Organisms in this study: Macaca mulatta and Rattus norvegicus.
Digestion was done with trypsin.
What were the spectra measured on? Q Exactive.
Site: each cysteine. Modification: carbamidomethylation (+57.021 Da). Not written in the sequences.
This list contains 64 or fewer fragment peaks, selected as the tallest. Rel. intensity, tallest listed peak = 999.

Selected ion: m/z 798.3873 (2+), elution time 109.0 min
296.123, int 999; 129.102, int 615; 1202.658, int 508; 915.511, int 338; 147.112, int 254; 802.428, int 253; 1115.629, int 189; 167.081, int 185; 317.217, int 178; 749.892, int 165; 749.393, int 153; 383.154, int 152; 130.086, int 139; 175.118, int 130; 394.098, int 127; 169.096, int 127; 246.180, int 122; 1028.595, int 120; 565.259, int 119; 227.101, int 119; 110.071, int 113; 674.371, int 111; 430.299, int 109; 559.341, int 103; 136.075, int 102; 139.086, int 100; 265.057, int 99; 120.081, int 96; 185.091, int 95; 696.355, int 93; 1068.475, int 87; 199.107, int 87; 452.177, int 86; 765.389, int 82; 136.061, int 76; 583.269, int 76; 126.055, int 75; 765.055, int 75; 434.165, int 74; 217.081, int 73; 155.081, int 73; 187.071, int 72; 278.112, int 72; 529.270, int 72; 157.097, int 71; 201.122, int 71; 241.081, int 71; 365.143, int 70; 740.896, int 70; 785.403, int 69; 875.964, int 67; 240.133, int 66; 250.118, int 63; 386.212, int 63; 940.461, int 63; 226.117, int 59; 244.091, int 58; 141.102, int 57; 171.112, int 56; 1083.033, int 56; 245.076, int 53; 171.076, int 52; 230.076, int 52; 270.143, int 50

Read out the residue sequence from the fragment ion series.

Precursor m/z = 798.3873, charge = 2+, neutral mass = 1594.760 Da.

y series (read from the C-terminus; start 19.018, water plus a proton):
y1 147.112: +128.094 = K
y2 246.180: +99.068 = V
y3 317.217: +71.037 = A
y4 430.299: +113.082 = L/I
y5 559.341: +129.042 = E
y6 674.371: +115.030 = D
y7 802.428: +128.057 = Q
y8 915.511: +113.083 = L/I
y9 1028.595: +113.084 = L/I
y10 1115.629: +87.034 = S
y11 1202.658: +87.029 = S
Subtracting the last y ion from MH+: 393.11 = an open gap

b series, reading in from the N-terminus, initial value a proton (1.007):
b? 265.057: +264.050 = an open gap
b? 394.098: +129.041 = E

Putting the steps together: {264.050}ESSLLQDELAVK. This is not a full sequence. L is written for L/I.

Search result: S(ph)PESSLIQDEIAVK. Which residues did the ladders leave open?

S(ph)P accounts for the 264.050 gap (calc. 264.051).
Its calculated mass is 1594.749 Da, and the precursor gives 1594.760.

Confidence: 0.99
Peaks accounted for:
147.11  y1
246.18  y2
317.22  y3
430.30  y4
559.34  y5
674.37  y6
802.43  y7
915.51  y8
1028.60  y9
1115.63  y10
1202.66  y11
265.06  b2
394.10  b3
129.10  y1-H2O
130.09  y1-NH3
785.40  y7-NH3
167.08  b2-H3PO4
296.12  b3-H3PO4
383.15  b4-H3PO4
583.27  b6-H3PO4
696.36  b7-H3PO4
1068.48  b10-H3PO4
749.39  parent-H3PO4++
171.11  internal AV
199.11  internal PE-CO
201.12  internal SL
217.08  internal ES
227.10  internal PE
244.09  internal QD
245.08  internal DE
749.89  parent-H3PO4++ isotope